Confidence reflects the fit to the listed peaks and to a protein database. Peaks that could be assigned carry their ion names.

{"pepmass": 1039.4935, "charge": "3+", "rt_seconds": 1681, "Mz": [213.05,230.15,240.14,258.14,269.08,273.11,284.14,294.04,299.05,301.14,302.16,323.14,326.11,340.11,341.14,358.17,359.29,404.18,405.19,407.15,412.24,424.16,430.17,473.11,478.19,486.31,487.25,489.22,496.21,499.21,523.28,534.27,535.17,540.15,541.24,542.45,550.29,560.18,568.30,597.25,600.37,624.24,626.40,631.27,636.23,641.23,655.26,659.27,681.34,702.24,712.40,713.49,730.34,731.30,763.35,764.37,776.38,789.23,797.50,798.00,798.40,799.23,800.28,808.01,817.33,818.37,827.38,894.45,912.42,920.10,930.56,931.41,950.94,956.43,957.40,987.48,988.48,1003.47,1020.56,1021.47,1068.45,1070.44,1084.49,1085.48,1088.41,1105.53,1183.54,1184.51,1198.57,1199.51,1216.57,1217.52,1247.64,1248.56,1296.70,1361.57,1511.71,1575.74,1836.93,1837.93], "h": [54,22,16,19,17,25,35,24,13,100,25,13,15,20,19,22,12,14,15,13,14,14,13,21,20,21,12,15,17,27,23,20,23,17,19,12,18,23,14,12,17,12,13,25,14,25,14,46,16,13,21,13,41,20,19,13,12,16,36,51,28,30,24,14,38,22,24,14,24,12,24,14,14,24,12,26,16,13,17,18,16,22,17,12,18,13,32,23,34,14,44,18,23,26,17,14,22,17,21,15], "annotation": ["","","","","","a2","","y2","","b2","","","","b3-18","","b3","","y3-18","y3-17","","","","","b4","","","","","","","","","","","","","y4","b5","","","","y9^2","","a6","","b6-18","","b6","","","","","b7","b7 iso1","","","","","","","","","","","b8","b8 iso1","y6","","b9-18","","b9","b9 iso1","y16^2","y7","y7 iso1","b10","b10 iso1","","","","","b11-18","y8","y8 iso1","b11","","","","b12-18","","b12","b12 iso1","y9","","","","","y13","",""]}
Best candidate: YHGDSVASLGTQPDLGSALYQENYKQM(+15.99)K, 99%
Molecular formula: C135H206N36O47S
Intensity explained: 42%
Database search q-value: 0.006
Precursor neutral mass: 3115.459 Da
Termini: one end was not made by the enzyme

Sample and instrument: Sample origin: Homo sapiens. Sample conditions: strain: HEK293A; material: cells; genotype: co-transfected NTD-RRP1B and CTD-PP1g split TurboID; treatment: biotin labeling; time: 4 h biotin labeling; extract: streptavidin affinity purification, on-bead digestion. Proteins were cut into peptides with trypsin. For these measurements the instrument was LTQ Orbitrap and fragmentation was done by HCD. Fragments were measured at unit resolution, so match them within 0.5 m/z.